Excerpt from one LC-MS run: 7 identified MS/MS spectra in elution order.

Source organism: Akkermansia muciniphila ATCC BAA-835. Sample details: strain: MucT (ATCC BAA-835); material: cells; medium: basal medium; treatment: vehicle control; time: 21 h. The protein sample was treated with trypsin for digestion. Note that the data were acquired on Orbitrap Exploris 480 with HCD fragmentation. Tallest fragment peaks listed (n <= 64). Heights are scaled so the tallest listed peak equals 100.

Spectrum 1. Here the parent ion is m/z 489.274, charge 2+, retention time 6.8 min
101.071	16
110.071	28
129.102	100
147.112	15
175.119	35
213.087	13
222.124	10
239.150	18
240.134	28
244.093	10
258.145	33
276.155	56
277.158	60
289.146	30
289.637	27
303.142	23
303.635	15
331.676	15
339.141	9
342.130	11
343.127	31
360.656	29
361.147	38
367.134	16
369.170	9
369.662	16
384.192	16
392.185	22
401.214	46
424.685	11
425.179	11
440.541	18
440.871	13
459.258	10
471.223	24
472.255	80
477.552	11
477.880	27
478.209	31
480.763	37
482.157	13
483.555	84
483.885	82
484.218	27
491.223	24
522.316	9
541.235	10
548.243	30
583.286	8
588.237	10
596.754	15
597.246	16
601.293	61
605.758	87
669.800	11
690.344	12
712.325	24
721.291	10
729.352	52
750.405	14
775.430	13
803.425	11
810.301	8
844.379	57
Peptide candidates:
1. ARNNPHIR	90%
Marked peaks: 175.119 -> y1 | 522.316 -> y4 | 750.405 -> y6 | 690.344 -> b6 | 803.425 -> b7 | 775.430 -> a7 | 480.763 -> precursor-NH3 2+ | 110.071 -> imm. H
Probably co-isolated: QKDGGHDQEAPRE/3 at m/z 489.56, with 401.214 -> y3 | 472.255 -> y4 | 601.293 -> y5 | 729.352 -> y6 | 844.379 -> y7

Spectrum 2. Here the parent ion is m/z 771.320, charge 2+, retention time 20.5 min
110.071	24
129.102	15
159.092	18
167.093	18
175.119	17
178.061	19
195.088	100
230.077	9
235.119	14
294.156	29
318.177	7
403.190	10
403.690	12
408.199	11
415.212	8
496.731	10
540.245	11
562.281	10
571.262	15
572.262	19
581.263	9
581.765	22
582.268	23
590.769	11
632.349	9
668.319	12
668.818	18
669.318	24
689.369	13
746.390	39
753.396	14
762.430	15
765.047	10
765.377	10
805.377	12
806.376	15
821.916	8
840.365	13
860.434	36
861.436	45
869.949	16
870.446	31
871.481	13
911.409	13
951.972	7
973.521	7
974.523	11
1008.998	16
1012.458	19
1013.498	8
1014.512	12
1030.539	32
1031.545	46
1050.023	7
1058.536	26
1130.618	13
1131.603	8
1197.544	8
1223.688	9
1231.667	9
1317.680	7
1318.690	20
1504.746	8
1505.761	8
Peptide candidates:
1. NDDGQTAYDFHMK	90%
Marked peaks: 415.212 -> y3 | 562.281 -> y4 | 840.365 -> y6 | 911.409 -> y7 | 1012.458 -> y8 | 1197.544 -> y10 | 230.077 -> b2 | 129.102 -> y1-H2O | 110.071 -> imm. H
Probably co-isolated: GHVNYPHWSTVGLNGGGGGTGKR/3 at m/z 770.05, with 175.119 -> y1 | 195.088 -> b2 | 294.156 -> b3 | 408.199 -> b4 | 571.262 -> b5 | 632.349 -> y7 | 668.319 -> b6 | 689.369 -> y8 | 746.390 -> y9 | 805.377 -> b7 | 860.434 -> y10 | 973.521 -> y11 | 1030.539 -> y12 | 1317.680 -> y15

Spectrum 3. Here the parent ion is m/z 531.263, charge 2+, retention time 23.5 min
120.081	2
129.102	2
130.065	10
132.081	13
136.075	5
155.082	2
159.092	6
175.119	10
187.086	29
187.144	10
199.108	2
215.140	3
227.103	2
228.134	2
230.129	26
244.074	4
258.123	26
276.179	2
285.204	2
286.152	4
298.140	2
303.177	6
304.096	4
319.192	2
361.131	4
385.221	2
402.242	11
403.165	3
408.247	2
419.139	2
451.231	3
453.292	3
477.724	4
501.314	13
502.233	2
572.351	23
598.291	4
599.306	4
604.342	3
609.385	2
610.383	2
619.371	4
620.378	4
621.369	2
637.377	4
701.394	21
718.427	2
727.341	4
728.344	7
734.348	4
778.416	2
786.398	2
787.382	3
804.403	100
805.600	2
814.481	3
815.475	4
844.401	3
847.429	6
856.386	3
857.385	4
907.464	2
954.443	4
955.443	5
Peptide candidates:
1. AWCEAVVQR	99%
Marked peaks: 175.119 -> y1 | 303.177 -> y2 | 402.242 -> y3 | 501.314 -> y4 | 572.351 -> y5 | 701.394 -> y6 | 804.403 -> y7 | 258.123 -> b2 | 361.131 -> b3 | 286.152 -> y2-NH3 | 385.221 -> y3-NH3 | 786.398 -> y7-H2O | 787.382 -> y7-NH3 | 230.129 -> a2 | 228.134 -> int VQ | 304.096 -> int CEA | 403.165 -> int CEAV | 419.139 -> int WCE | 159.092 -> imm. W
Probably co-isolated: KRPAPSPEEFFER/3 at m/z 530.61, with 285.204 -> b2 | 451.231 -> y3 | 453.292 -> b4 | 637.377 -> b6 | 727.341 -> y5 | 856.386 -> y6

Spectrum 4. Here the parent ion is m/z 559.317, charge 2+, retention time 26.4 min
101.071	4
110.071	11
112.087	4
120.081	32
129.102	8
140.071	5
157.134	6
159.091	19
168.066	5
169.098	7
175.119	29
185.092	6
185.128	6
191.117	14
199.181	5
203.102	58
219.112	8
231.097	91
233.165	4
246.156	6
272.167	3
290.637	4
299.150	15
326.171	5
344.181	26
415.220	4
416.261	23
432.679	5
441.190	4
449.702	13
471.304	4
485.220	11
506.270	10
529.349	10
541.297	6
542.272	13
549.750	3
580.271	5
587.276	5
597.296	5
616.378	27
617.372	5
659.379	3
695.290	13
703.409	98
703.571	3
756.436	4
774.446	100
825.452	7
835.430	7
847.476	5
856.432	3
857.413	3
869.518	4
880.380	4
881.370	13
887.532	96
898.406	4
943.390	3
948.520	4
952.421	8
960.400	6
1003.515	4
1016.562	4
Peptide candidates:
1. TELASSLGLAR	99%
Marked peaks: 175.119 -> y1 | 246.156 -> y2 | 416.261 -> y4 | 529.349 -> y5 | 616.378 -> y6 | 703.409 -> y7 | 774.446 -> y8 | 887.532 -> y9 | 231.097 -> b2 | 344.181 -> b3 | 415.220 -> b4 | 756.436 -> y8-H2O | 869.518 -> y9-H2O | 326.171 -> b3-H2O | 203.102 -> a2 | 157.134 -> int LA-CO | 185.128 -> int LA | 112.087 -> imm. R-NH3

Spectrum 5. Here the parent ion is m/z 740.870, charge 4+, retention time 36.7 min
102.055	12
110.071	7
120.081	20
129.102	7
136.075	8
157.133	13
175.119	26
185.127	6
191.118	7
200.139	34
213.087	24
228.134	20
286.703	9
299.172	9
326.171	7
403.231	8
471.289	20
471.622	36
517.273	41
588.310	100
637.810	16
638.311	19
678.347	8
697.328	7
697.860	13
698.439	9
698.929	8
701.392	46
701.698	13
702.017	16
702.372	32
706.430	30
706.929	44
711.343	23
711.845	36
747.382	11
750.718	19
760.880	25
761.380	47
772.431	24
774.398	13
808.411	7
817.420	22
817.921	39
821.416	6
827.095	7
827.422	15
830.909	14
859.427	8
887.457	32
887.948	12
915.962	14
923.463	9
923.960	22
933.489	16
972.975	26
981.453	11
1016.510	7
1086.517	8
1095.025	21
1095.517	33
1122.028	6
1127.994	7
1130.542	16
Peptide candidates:
1. NLAEAQKWYERAAELGNEDALANVER	99%
Marked peaks: 175.119 -> y1 | 403.231 -> y3 | 517.273 -> y4 | 588.310 -> y5 | 701.392 -> y6 | 772.431 -> y7 | 887.457 -> y8 | 1016.510 -> y9 | 1130.542 -> y10 | 821.416 -> y21 3+ | 228.134 -> b2 | 299.172 -> b3 | 830.909 -> b14 2+ | 915.962 -> b16 2+ | 972.975 -> b17 2+ | 1095.025 -> b19 2+ | 923.463 -> b8-H2O | 1122.028 -> b20-NH3 2+ | 200.139 -> a2 | 102.055 -> imm. E | 136.075 -> imm. Y | 1095.517 -> b19 2+ 13C

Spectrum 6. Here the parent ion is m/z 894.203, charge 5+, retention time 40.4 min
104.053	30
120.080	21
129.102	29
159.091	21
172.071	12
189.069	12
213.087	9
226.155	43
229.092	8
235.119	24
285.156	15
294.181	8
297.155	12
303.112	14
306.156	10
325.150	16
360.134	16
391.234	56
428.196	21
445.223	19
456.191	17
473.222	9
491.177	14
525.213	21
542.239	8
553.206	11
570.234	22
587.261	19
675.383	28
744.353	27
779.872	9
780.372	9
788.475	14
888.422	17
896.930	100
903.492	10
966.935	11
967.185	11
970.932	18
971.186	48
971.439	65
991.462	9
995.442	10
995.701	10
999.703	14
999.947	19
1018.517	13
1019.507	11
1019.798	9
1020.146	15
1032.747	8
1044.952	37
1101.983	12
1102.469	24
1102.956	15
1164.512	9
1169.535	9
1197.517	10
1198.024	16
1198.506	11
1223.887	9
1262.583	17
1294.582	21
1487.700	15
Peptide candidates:
1. MGNGLNPDYDFWSFGKDGDSDLKDPHAPENEDDIGNLPKF	90%
Marked peaks: 294.181 -> y2 | 391.234 -> y3 | 675.383 -> y6 | 903.492 -> y8 | 1018.517 -> y9 | 1487.700 -> y13 | 744.353 -> y13 2+ | 779.872 -> y14 2+ | 896.930 -> y16 2+ | 1019.798 -> y28 3+ | 189.069 -> b2 | 303.112 -> b3 | 360.134 -> b4 | 473.222 -> b5 | 587.261 -> b6 | 888.422 -> y16-NH3 2+ | 456.191 -> b5-NH3 | 570.234 -> b6-NH3 | 445.223 -> a5 | 172.071 -> int GN | 213.087 -> int PD | 226.155 -> int PK | 229.092 -> int GNG | 235.119 -> int PH | 285.156 -> int NGL | 306.156 -> int PHA | 491.177 -> int PDYD | 104.053 -> imm. M | 120.080 -> imm. F | 159.091 -> imm. W | 780.372 -> y14 2+ 13C

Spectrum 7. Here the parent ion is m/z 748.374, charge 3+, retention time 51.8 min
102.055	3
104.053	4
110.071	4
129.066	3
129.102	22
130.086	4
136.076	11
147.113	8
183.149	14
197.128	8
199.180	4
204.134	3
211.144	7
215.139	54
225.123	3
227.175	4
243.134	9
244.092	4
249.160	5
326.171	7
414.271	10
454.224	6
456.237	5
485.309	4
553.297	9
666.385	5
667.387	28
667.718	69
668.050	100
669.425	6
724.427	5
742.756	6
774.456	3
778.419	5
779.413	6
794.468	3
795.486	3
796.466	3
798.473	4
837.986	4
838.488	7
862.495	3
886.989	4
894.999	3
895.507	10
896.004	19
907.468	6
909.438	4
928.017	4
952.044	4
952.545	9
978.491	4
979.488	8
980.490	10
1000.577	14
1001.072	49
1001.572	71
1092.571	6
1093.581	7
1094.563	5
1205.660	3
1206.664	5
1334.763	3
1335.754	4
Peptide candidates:
1. LYTSPEDMLMTYEALAPLGK	85%
Marked peaks: 147.113 -> y1 | 204.134 -> y2 | 414.271 -> y4 | 485.309 -> y5 | 669.425 -> y7 | 798.473 -> y8 | 129.102 -> y1-H2O | 130.086 -> y1-NH3 | 249.160 -> a2 | 102.055 -> imm. E | 104.053 -> imm. M | 136.076 -> imm. Y